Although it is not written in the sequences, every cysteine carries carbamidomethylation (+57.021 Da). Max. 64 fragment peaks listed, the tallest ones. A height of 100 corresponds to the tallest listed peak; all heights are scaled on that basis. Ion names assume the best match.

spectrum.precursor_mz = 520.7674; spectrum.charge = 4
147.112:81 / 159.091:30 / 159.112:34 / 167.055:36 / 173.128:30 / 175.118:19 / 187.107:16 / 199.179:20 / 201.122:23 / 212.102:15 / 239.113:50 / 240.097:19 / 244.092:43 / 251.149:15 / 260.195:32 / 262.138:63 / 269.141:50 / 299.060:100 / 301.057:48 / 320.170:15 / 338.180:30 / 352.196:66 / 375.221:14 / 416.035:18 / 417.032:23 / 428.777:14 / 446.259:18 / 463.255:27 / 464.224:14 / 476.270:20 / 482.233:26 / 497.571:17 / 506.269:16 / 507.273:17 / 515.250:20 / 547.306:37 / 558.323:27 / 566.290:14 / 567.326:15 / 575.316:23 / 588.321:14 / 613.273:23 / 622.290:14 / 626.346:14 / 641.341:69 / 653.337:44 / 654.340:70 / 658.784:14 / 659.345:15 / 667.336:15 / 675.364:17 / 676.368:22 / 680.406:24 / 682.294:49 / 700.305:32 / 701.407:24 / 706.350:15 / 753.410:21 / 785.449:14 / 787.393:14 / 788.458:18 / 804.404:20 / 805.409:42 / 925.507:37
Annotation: 147.112: y1, 262.138: y2, 375.221: y3, 446.259: y4, 547.306: y5, 925.507: y8, 463.255: y8(2+), 641.341: y11(2+), 201.122: b2, 338.180: b3, 482.233: b5, 613.273: b6, 700.305: b7, 575.316: y10-NH3(2+), 320.170: b3-H2O, 464.224: b5-H2O, 682.294: b7-H2O, 173.128: a2
Putative peptide: SLHSGMSVDQIHQLTAIDK
Posterior probability: 99%
Modifications: none
Elemental formula: C88H146N26O30S
Calculated monoisotopic mass: 2079.0419 Da
Precursor error: -0.7 ppm
Share of listed intensity explained: 33%
Cleavages seen: 12 of 18
Species: Sparus aurata
Order taken from the database: S1-L2, S4-G5, D9-I11, H12-L14
Probable co-eluting peptide: THLPGFVEQASELK, charge 3, m/z 519.28; its peaks: 239.113: b2, 260.195: y2, 352.196: b3, 476.270: y4, 506.269: b5, 653.337: b6, 675.364: y6, 804.404: y7

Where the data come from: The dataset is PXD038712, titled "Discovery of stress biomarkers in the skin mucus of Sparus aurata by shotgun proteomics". This sample is of Sparus aurata origin. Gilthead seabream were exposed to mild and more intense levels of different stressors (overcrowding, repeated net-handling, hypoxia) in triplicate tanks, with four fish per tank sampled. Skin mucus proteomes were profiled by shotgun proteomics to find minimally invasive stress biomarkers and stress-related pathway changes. Experimental condition: material: skin mucus; treatment: hypoxia. Cleavage enzyme: trypsin. Instrument used: Q Exactive.